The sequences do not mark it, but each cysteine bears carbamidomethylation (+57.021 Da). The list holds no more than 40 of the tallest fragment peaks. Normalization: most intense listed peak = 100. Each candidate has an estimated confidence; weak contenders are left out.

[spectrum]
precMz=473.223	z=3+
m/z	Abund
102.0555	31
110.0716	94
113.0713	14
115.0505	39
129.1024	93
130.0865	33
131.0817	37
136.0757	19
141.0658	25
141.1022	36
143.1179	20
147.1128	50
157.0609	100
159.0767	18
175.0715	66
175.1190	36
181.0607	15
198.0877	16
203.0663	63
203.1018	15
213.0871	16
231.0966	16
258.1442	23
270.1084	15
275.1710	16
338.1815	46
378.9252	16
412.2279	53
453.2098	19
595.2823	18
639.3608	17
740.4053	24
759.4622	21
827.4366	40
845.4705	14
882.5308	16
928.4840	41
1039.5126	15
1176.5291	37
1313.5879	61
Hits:
* SDGTETSTNLHQK, confident, 99%
Modifications: none; Monoisotopic mass: 1416.6481 Da; Intensity explained: 63%; Bond coverage: 8 of 12; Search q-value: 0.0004; Source protein: Prolyl endopeptidase (Prep, Q9QUR6); Position in protein: 197-209; Protein's organism: Mus musculus; Order not fixed by the main ion series: S1-D2, G3-E5, N9-L10
Matched peaks:
- 102.0555: immonium E
- 110.0716: immonium H
- 129.1024: y1-18
- 130.0865: y1-17
- 131.0817: int. GT-28
- 141.0658: int. GT-18
- 147.1128: y1
- 159.0767: int. GT
- 175.0715: a2
- 203.0663: b2
- 203.1018: int. TE-28
- 213.0871: int. TE-18
- 231.0966: int. TE
- 258.1442: y2-17
- 275.1710: y2
- 412.2279: y3
- 639.3608: y5
- 740.4053: y6
- 827.4366: y7
- 928.4840: y8
- 1039.5126: y9-18
- 1313.5879: y12-17

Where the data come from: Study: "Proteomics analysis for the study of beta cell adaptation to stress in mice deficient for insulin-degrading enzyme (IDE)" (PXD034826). The biological material was derived from Mus musculus. Sample conditions: strain: NOD; material: pancreatic islets. Proteins were cut into peptides with trypsin. What were the spectra measured on? timsTOF. The software merged each recognised isotope cluster into one peak at charge 1.